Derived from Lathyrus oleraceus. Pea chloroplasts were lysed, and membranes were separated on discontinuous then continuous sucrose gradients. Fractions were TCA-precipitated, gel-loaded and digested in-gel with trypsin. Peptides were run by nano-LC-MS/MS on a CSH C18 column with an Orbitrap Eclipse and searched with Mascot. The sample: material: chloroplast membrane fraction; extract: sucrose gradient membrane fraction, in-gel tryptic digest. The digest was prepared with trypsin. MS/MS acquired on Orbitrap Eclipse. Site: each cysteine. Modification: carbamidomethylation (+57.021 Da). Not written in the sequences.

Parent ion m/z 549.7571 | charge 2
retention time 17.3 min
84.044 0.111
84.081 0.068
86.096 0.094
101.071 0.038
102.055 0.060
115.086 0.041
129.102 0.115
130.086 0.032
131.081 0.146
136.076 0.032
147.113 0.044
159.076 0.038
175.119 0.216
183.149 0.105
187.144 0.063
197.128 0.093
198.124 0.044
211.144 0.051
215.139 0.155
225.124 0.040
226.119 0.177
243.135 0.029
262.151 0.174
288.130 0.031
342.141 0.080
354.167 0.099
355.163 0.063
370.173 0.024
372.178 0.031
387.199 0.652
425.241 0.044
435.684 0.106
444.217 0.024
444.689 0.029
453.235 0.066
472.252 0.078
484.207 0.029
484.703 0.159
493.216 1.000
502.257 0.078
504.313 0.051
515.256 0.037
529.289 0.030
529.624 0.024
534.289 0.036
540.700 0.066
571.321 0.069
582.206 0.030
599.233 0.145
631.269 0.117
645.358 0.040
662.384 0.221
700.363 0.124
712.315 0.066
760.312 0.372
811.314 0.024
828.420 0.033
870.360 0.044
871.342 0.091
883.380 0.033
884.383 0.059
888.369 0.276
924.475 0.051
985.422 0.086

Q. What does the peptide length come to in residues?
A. Peptide length = 9 residues.

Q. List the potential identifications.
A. {"LPQEEDPDR": 0.99}

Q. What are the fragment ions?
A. 84.04 = immonium E-H2O; 86.10 = immonium L/I; 101.07 = immonium Q; 102.06 = immonium E; 175.12 = y1; 183.15 = a2; 198.12 = PQ-CO internal; 211.14 = b2; 226.12 = PQ internal; 355.16 = PQE internal; 370.17 = y3-NH3; 387.20 = y3; 435.68 = y7-H2O(2+); 444.69 = y7(2+); 484.21 = PQEE internal; 484.70 = y8-NH3(2+); 493.22 = y8(2+); 599.23 = PQEED internal; 631.27 = y5; 712.32 = b6; 760.31 = y6; 870.36 = y7-H2O; 871.34 = y7-NH3; 888.37 = y7; 985.42 = y8

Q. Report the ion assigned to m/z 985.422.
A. Ion y8 is the peak at m/z 985.422: the last 8 residues (PQEEDPDR), charge 1+.

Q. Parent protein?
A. ALBINO3-like protein 1 (KIW84_052808, A0A9D4WQV0, Pisum sativum), residues 519 to 527.

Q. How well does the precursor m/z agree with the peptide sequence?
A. The calculated m/z comes out at 549.7567, for an error of +0.7 ppm.

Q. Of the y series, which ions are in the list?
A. y1, y3, y5, y6, y7 and y8.